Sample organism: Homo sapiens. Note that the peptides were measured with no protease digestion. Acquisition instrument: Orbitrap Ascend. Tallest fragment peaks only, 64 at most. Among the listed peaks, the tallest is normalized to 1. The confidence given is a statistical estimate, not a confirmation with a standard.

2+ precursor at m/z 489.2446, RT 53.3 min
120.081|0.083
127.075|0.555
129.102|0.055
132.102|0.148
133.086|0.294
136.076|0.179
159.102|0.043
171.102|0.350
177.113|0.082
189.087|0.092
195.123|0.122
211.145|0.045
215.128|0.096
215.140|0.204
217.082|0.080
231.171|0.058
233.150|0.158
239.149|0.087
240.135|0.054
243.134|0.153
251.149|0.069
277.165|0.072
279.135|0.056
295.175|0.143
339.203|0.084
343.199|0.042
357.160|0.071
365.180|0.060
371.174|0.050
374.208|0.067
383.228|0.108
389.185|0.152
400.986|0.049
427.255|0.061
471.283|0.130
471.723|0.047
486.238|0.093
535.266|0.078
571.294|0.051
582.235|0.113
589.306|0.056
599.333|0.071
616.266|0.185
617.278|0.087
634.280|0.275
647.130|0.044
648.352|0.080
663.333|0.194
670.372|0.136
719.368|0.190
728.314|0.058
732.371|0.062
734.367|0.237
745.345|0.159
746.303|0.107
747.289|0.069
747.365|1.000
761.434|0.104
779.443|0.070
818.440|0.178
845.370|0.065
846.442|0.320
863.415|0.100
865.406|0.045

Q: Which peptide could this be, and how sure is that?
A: {"KEMPMQTL": "99%"}

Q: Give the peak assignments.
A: 132.102 is y1; 215.140 is y2-H2O; 233.150 is y2; 240.135 is b2-H2O; 343.199 is y3-H2O; 371.174 is b3-H2O; 389.185 is b3; 486.238 is b4; 571.294 is y5-H2O; 589.306 is y5; 617.278 is b5; 728.314 is b6-NH3; 745.345 is b6